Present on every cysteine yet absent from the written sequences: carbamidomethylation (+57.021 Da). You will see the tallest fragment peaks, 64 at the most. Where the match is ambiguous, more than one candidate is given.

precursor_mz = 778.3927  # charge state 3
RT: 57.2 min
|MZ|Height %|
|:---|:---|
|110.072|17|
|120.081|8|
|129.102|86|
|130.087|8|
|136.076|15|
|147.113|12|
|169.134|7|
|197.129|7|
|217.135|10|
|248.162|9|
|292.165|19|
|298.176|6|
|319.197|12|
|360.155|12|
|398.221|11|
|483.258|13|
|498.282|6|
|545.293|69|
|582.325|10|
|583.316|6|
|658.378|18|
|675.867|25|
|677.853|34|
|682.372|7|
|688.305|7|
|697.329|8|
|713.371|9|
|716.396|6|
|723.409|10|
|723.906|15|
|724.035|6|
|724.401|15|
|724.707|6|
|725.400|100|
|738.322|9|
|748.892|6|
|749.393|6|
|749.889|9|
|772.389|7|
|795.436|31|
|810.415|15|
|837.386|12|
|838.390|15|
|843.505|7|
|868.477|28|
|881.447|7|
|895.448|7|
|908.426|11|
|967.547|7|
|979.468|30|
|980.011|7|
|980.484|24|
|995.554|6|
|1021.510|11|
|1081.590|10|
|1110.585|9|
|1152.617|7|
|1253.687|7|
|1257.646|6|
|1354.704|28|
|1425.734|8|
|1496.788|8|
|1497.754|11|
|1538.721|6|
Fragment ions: y1 = 147.113; y2 = 248.162; y3 = 319.197; y5 = 545.293; y6 = 658.378; y7 = 795.436; y7(2+) = 398.221; y9 = 995.554; y9(2+) = 498.282; y10 = 1110.585; y11 = 1257.646; y12 = 1354.704; y12(2+) = 677.853; y13 = 1425.734; y13(2+) = 713.371; y14 = 1496.788; y14(2+) = 748.892; y20(2+) = 1021.510; y21(3+) = 724.035; b2 = 292.165; b7 = 738.322; b8 = 837.386; b9 = 908.426; b10 = 979.468; b15 = 1538.721; b16(2+) = 838.390; y1-H2O = 129.102; y1-NH3 = 130.087; prec-H2O(3+) = 772.389; PFD internal = 360.155; PFDTVH internal = 697.329; Imm-H = 110.072; Imm-F = 120.081; Imm-Y = 136.076; y14(2+) 13C = 749.393; y14(2+) 13C2 = 749.889
Rank 1: YKGGTCAVAAPFDTVHIPEATK, 99%
Chemical formula: C104H161N27O32S; Theoretical neutral mass: 2332.1522 Da; Precursor error: +1.8 ppm; Intensity explained: 60%; Bonds covered: 15 of 21; Protein: tRNA (uracil-5-)-methyltransferase homolog A (TRMT2A, Q8IZ69); Measured neutral mass: 2332.156 Da; Order taken from the database: G3-A7, T14-V15, P18-E19

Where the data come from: The biological source of the sample is Homo sapiens. Digested with trypsin. The peptide ions were fragmented by HCD.